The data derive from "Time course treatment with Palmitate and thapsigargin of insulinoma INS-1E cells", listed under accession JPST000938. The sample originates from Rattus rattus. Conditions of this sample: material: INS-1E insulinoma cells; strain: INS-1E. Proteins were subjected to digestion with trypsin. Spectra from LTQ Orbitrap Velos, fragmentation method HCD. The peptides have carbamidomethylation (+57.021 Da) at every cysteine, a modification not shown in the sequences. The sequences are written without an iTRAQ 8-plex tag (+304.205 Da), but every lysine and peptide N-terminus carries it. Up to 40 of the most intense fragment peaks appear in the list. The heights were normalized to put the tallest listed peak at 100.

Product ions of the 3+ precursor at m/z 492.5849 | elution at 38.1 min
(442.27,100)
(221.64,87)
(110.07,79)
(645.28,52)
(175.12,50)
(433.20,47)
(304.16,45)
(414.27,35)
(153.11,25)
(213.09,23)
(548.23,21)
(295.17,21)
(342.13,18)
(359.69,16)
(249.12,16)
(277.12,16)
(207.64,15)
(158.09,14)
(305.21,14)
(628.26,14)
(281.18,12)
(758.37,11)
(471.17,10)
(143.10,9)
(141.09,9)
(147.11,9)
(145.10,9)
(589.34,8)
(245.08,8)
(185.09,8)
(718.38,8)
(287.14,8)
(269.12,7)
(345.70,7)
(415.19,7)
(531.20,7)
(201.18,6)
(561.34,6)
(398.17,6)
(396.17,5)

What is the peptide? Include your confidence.
  HFEIPDEER (99%)

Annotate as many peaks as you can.
110.07,imm H
158.09,y1-NH3
175.12,y1
185.09,int PD-CO
213.09,int PD
221.64,b1 2+
245.08,int DE
249.12,int FE-CO
277.12,int FE
287.14,y2-NH3
295.17,b2 2+
304.16,y2
305.21,intact tag
342.13,int PDE
359.69,b3 2+
414.27,a1
415.19,y3-H2O
433.20,y3
442.27,b1
471.17,int PDEE
531.20,y4-NH3
548.23,y4
561.34,a2
589.34,b2
628.26,y5-NH3
645.28,y5
718.38,b3
758.37,y6

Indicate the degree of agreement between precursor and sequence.
By calculation the m/z is 492.5859, which means an error of -2.1 ppm.